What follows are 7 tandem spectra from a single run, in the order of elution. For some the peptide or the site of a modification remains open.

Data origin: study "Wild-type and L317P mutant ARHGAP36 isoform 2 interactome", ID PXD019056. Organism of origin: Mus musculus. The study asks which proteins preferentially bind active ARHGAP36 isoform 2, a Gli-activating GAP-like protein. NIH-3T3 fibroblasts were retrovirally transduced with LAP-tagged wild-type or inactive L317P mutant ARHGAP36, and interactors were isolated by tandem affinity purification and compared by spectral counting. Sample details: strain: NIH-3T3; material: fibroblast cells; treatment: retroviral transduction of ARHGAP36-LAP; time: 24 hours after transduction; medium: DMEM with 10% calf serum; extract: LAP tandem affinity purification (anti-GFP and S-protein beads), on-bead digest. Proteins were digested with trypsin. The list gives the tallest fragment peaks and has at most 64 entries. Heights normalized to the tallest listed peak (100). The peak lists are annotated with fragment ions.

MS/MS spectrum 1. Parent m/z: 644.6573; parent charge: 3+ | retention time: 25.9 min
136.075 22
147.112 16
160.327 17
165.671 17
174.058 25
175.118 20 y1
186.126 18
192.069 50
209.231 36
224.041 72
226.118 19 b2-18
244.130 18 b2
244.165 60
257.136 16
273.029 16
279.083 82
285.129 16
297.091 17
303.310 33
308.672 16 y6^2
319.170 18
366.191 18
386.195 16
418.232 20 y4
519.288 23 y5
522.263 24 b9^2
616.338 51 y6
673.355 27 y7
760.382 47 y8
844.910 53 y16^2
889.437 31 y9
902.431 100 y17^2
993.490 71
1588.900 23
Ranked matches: {"KDVGRPNFEESGPTSVGR": "90%"}
Backbone bonds with an ion: 9 of 17
Species: Mus musculus

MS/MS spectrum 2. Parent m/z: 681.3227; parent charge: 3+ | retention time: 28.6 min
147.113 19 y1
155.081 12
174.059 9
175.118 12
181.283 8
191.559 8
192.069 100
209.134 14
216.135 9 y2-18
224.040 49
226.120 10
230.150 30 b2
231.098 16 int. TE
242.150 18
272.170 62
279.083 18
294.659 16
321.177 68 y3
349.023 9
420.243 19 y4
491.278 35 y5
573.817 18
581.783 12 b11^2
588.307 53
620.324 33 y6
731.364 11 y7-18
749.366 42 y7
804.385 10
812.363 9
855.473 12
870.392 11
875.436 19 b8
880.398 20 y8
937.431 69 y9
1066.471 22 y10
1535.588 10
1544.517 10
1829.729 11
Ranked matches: {"TKSKTEEATEGMEEAVSSK": "99%"}
Backbone bonds with an ion: 11 of 18
Species: Mus musculus

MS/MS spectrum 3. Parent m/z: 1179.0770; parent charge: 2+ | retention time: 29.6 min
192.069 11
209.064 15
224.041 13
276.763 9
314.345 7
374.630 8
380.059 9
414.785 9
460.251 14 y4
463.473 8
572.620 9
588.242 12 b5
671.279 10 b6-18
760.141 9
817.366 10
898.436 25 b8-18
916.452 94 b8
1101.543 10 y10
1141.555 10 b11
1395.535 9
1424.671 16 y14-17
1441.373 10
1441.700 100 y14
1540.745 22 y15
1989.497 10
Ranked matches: {"AWNDTTKVPGADAQTQNVNQAK": "90%"}
Backbone bonds with an ion: 6 of 21
Species: Mus musculus

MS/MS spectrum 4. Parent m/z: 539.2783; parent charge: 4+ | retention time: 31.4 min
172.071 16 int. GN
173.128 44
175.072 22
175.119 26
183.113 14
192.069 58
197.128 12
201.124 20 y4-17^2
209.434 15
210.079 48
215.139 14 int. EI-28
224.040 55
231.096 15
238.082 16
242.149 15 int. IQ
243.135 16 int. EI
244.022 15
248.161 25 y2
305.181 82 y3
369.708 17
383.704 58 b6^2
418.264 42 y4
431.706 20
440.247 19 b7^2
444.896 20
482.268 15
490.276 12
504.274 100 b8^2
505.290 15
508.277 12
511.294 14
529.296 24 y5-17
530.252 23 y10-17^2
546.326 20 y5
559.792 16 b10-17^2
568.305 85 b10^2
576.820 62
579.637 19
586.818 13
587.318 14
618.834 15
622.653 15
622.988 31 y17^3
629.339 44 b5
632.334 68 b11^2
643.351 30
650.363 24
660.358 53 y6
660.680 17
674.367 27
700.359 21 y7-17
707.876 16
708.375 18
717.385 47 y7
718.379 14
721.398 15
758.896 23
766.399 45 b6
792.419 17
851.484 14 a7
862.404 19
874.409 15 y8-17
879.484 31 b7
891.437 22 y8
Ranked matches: {"MREIVHIQAGQC(+71.04)GNQIGTK": "99%"}
Backbone bonds with an ion: 13 of 18
Species: Mus musculus

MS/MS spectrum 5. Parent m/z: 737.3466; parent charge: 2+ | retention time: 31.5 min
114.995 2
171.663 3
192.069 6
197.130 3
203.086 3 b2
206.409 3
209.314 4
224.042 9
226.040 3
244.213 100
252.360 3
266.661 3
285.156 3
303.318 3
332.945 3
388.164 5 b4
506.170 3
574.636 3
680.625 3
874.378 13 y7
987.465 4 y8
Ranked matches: {"AMGQVLPDEEQEK": "90%"}
Backbone bonds with an ion: 4 of 12
Species: Mus musculus

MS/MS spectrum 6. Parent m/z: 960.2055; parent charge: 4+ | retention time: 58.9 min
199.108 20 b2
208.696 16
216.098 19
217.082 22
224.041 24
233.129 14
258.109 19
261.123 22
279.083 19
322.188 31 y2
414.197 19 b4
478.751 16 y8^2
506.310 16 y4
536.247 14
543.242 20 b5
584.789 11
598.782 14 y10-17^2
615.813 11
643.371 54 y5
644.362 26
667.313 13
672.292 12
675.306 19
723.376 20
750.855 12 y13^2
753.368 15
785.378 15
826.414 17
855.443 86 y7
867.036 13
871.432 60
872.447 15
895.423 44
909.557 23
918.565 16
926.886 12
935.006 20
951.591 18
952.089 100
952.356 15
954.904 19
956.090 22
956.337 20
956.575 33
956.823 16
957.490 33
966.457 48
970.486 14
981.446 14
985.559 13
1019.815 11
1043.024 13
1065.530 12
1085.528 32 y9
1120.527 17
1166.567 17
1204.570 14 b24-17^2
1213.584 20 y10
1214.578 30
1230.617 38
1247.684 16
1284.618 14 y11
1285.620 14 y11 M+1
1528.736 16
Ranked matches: {"TPSQEQLLAEALAAARGEDDDGVSEAQETPDHAIFR": "90%"}
Backbone bonds with an ion: 12 of 35
Species: Mus musculus

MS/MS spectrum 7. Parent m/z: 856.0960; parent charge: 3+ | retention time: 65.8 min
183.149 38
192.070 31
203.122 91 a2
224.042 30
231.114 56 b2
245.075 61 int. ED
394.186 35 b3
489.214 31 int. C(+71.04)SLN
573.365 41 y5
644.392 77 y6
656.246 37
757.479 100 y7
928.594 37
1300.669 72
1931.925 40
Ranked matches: {"MVYSTC(+71.04)SLNPVEDEAVIAALLEK": "60%", "anything else": "40%"}